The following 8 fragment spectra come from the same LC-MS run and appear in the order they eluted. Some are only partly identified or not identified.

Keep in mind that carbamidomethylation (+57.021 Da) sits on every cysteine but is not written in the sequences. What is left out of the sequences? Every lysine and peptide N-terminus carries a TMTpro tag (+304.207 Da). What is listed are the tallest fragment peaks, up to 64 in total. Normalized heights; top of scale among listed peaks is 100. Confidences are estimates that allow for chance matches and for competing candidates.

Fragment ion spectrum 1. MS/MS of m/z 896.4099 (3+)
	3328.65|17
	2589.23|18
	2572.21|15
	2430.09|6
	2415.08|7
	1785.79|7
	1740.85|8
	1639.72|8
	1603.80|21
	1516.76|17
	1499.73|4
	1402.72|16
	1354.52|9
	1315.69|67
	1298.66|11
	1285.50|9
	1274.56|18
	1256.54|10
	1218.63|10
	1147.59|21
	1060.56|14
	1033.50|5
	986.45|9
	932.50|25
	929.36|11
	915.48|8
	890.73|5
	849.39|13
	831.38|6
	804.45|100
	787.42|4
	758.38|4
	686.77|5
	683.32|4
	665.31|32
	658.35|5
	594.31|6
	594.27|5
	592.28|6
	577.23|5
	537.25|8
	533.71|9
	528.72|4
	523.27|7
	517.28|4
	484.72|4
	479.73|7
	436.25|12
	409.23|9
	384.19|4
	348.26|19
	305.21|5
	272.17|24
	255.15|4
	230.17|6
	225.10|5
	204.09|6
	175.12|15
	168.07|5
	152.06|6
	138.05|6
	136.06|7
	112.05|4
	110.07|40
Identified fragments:
y(1): 175.12
y(2): 272.17
y(3): 409.23
y(4): 523.27
y(5): 594.31
y(7): 804.45
y(8): 932.50
y(9): 1060.56
y(10): 1147.59
y(11): 1218.63
y(12): 1315.69
y(12)²⁺: 658.35
y(13): 1402.72
y(14): 1516.76
y(15): 1603.80
y(16): 1740.85
b(1): 436.25
b(8): 1285.50
b(9)²⁺: 686.77
y(2)-NH3: 255.15
y(7)-NH3: 787.42
y(8)-NH3: 915.48
y(12)-NH3: 1298.66
y(14)-NH3: 1499.73
b(3)-H3PO4: 665.31
b(5)-H3PO4: 849.39
b(5)-H2O: 929.36
b(6)-H3PO4: 986.45
b(6)-H2O²⁺: 533.71
b(7)-H3PO4²⁺: 537.25
b(7)-H2O²⁺: 577.23
b(8)-H3PO4²⁺: 594.27
b(9)-H3PO4: 1274.56
b(9)-H2O: 1354.52
b(14)-H3PO4: 1785.79
precursor-NH3³⁺: 890.73
int. SH: 225.10
int. PASQ: 384.19
immonium H: 110.07
intact tag: 305.21
Call: MCS(+79.97)PSHSNSPASQQPLANHPR [probable] / MCSPS(+79.97)HSNSPASQQPLANHPR [unlikely]
Chemical formula: C101[13C]7H173N34[15N]2O38PS2
Calculated monoisotopic mass: 2686.2066 Da

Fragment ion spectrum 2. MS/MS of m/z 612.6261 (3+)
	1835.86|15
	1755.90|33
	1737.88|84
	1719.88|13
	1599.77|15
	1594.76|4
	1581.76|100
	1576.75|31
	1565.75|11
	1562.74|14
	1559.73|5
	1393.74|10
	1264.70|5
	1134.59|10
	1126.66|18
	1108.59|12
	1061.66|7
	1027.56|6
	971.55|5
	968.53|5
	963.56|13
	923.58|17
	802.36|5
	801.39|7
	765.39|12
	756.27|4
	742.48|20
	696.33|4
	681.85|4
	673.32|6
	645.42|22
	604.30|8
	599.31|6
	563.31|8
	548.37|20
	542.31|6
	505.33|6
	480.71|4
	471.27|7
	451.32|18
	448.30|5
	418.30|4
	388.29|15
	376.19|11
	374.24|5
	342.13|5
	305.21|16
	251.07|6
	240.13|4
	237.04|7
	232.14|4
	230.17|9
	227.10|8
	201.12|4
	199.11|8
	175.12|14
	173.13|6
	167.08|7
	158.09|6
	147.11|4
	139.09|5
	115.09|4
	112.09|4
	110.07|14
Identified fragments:
y(1): 175.12
y(2): 232.14
y(4): 376.19
y(6): 604.30
b(1): 418.30
b(2): 505.33
y(1)-NH3: 158.09
y(7)-H3PO4: 673.32
y(8)-H3PO4: 802.36
b(8)-H3PO4: 1134.59
b(10)-H3PO4²⁺: 681.85
precursor: 1835.86
immonium R-NH3: 112.09
intact tag: 305.21
Call: LSMGSRES(+79.97)VEGSGR [probable]
Chemical formula: C64[13C]7H124N21[15N]2O29PS
Calculated monoisotopic mass: 1834.8569 Da

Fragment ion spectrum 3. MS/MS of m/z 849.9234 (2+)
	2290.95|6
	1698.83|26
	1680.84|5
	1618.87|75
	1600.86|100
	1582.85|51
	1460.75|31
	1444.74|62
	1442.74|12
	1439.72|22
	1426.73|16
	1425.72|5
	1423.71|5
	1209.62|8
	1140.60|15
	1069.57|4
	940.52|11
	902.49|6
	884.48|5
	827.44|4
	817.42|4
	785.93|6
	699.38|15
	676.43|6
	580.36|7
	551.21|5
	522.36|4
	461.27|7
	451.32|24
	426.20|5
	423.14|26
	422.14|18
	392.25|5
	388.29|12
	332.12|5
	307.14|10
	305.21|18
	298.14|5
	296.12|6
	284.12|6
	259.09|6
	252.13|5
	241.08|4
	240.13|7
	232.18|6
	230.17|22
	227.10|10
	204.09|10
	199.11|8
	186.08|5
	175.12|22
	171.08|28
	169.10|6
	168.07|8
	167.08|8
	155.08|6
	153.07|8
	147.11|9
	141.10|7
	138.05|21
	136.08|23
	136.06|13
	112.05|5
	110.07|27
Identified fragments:
y(1): 175.12
y(6): 699.38
y(7): 827.44
y(8): 940.52
y(9): 1069.57
y(10): 1140.60
b(1): 392.25
y(11)-H3PO4: 1209.62
b(2)-H3PO4: 461.27
b(6)-H3PO4: 902.49
precursor: 1698.83
intact tag: 305.21
Call: SS(+79.97)AEIQPAEQVR [probable]
Chemical formula: C62[13C]7H117N18[15N]2O27P
Calculated monoisotopic mass: 1697.8310 Da

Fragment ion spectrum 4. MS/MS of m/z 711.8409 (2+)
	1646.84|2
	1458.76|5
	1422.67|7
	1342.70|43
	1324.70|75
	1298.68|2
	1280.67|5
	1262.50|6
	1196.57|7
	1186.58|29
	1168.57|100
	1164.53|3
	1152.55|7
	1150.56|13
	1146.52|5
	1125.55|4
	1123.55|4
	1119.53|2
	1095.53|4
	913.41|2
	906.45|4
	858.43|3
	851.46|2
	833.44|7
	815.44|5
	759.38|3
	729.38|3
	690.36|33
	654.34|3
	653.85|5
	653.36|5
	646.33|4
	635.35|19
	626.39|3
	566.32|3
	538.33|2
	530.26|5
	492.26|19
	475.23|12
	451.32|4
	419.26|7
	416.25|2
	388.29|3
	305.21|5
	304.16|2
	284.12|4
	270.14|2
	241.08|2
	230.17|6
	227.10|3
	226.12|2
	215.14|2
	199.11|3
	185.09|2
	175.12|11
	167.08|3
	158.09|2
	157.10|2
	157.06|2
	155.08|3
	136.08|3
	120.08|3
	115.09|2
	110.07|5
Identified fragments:
y(1): 175.12
y(4): 492.26
y(6): 690.36
b(1): 419.26
b(2): 566.32
y(1)-NH3: 158.09
y(4)-NH3: 475.23
y(7)-H3PO4: 759.38
y(8)-H3PO4: 906.45
b(3)-H3PO4: 635.35
b(5)-H3PO4: 833.44
b(5)-H2O: 913.41
a(2): 538.33
precursor: 1422.67
immonium F: 120.08
immonium Y: 136.08
intact tag: 305.21
Call: NFS(+79.97)PTPGYR [confident]
Chemical formula: C55[13C]7H93N14[15N]2O20P
Calculated monoisotopic mass: 1421.6665 Da

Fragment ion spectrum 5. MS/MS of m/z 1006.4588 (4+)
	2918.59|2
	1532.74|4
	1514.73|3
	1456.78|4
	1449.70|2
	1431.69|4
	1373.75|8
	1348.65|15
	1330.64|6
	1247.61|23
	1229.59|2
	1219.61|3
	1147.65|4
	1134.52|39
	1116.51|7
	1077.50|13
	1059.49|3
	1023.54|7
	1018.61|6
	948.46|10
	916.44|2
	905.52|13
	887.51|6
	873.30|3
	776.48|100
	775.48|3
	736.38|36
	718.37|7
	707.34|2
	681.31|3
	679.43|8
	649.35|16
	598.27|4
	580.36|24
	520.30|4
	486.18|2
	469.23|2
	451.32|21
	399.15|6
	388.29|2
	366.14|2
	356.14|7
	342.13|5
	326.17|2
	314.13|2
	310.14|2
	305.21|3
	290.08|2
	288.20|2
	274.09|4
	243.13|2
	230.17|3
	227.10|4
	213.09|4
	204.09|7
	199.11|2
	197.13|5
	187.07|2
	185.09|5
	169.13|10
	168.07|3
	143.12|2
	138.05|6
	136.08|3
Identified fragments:
y(1): 451.32
y(2): 580.36
y(3): 679.43
y(4): 776.48
y(5): 905.52
y(6): 1018.61
y(7): 1147.65
y(9): 1373.75
b(3): 520.30
b(4): 649.35
b(5): 736.38
b(7): 948.46
b(8): 1077.50
b(9): 1134.52
b(10): 1247.61
b(11): 1348.65
b(12): 1449.70
y(5)-H2O: 887.51
y(10)-H3PO4: 1456.78
b(5)-H2O: 718.37
b(8)-H2O: 1059.49
b(9)-H2O: 1116.51
b(10)-H2O: 1229.59
b(11)-H2O: 1330.64
b(12)-H2O: 1431.69
b(13)-H2O: 1532.74
a(10): 1219.61
int. PV-CO: 169.13
int. SP: 185.09
int. EG: 187.07
int. PV: 197.13
int. PE-CO: 199.11
int. PD: 213.09
int. PE: 227.10
int. EL: 243.13
int. EC: 290.08
int. ESP: 314.13
int. EPV: 326.17
int. PDE: 342.13
int. PEE: 356.14
int. PDEG: 399.15
int. PEEL: 469.23
int. PEELE: 598.27
intact tag: 305.21
Call: GSAESPDEGITTTEGEGECEQT(+79.97)PEELEPVEK [probable] / GSAESPDEGITTT(+79.97)EGEGECEQTPEELEPVEK [unlikely]
Chemical formula: C151[13C]14H263N36[15N]4O71PS
Calculated monoisotopic mass: 4021.8008 Da

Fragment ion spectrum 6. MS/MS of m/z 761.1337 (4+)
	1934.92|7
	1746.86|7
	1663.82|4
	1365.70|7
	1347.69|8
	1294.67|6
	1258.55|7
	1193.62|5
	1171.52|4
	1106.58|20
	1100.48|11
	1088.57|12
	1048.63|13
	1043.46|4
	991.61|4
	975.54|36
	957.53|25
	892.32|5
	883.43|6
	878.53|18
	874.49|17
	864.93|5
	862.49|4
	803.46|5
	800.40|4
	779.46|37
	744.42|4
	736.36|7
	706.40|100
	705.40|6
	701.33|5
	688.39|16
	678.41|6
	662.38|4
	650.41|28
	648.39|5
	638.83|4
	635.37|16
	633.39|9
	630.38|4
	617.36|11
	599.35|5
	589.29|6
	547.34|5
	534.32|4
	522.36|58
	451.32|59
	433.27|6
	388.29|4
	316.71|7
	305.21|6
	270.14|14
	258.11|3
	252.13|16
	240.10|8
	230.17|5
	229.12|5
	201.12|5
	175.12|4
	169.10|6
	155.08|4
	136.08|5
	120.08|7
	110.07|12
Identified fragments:
y(1): 451.32
y(2): 522.36
y(3): 650.41
y(4): 779.46
y(5): 878.53
y(6): 991.61
y(7): 1048.63
b(1): 433.27
b(2): 534.32
b(3): 635.37
b(4): 706.40
b(5): 803.46
b(6): 874.49
b(7): 975.54
b(8): 1106.58
b(9): 1193.62
b(10): 1294.67
b(11): 1365.70
y(3)-NH3: 633.39
b(3)-H2O: 617.36
b(4)-H2O: 688.39
b(7)-H2O: 957.53
b(8)-H2O: 1088.57
b(11)-H2O: 1347.69
b(15)-H3PO4: 1663.82
a(4): 678.41
int. AP: 169.10
int. VE-CO: 201.12
int. VE: 229.12
int. EQ-H2O: 240.10
int. TAP-H2O: 252.13
int. EQ: 258.11
int. TAP: 270.14
intact tag: 305.21
Call: QTTAPATMSTAAS(+79.97)GTTMGLVEQAK [likely] / QTTAPATMSTAASGT(+79.97)TMGLVEQAK [unlikely] / QTTAPATMSTAASGTT(+79.97)MGLVEQAK [unlikely] / QTTAPATMST(+79.97)AASGTTMGLVEQAK [unlikely]

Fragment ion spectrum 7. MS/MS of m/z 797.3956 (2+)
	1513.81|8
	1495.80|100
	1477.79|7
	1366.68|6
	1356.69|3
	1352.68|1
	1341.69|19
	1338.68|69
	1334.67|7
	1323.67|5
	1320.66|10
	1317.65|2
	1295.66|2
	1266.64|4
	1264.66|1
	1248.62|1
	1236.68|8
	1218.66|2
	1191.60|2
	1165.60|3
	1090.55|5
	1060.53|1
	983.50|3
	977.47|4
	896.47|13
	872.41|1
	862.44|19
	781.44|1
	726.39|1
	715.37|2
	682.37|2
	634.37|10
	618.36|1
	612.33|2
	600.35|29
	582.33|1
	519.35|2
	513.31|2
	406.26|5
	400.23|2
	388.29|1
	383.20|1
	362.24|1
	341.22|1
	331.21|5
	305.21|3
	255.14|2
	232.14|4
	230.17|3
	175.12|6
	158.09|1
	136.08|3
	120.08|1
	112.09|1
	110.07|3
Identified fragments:
y(1): 175.12
y(2): 232.14
y(3): 331.21
b(1): 406.26
b(2): 519.35
b(3): 634.37
b(4): 781.44
b(5): 896.47
b(6): 983.50
y(1)-NH3: 158.09
y(4)-H3PO4: 400.23
y(5)-H3PO4: 513.31
y(6)-H3PO4: 600.35
y(7)-H3PO4: 715.37
y(8)-H3PO4: 862.44
y(9)-H3PO4: 977.47
y(10)-H3PO4: 1090.55
b(8)-H3PO4: 1165.60
b(9)-H3PO4: 1264.66
immonium R-NH3: 112.09
immonium F: 120.08
intact tag: 305.21
Call: TIDFDSLS(+79.97)VGR [confident]
Chemical formula: C60[13C]7H110N15[15N]2O25P
Calculated monoisotopic mass: 1592.7772 Da

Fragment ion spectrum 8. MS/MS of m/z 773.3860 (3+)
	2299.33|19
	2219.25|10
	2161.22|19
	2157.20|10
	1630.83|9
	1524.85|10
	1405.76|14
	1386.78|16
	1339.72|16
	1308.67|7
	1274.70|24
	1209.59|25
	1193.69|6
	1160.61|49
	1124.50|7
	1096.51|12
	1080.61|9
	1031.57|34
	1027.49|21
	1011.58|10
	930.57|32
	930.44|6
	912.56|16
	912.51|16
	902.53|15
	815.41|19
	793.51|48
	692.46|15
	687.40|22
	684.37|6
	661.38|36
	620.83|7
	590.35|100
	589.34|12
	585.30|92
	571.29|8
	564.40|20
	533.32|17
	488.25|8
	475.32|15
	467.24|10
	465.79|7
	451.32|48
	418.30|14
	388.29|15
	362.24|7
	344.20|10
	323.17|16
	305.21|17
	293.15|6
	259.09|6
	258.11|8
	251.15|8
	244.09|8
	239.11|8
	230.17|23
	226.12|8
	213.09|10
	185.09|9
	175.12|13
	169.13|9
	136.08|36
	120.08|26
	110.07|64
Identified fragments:
y(1): 175.12
y(4): 488.25
y(5): 585.30
y(5)²⁺: 293.15
y(6): 684.37
y(7): 815.41
y(8): 930.44
y(9): 1027.49
b(1): 362.24
b(2): 475.32
b(3): 590.35
b(4): 687.40
b(6): 912.51
b(7): 1011.58
y(10)-H3PO4: 1096.51
y(11)-H3PO4: 1209.59
y(12)-H3PO4: 1308.67
y(15)-H3PO4: 1630.83
b(9)-H3PO4: 1193.69
b(11)-H3PO4: 1405.76
int. PPQ: 323.17
intact tag: 305.21
Call: GIDPPQVLS(+79.97)PDMVPPSER [confident]
Chemical formula: C92[13C]7H162N23[15N]2O34PS
Calculated monoisotopic mass: 2317.1350 Da

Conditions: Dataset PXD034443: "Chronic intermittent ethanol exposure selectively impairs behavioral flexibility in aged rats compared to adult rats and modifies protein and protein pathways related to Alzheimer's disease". The sample under study is from Rattus norvegicus. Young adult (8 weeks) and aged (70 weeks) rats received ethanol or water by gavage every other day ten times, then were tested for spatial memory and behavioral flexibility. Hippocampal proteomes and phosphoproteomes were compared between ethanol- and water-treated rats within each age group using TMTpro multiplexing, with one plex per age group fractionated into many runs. Conditions of this sample: material: hippocampus; time: young adult (8 weeks old at start); extract: phosphopeptide enrichment; tmt mix: ethanol gavage and water gavage rats; fraction: 3. enzyme=trypsin. Tandem mass spectra were obtained on Q Exactive HF.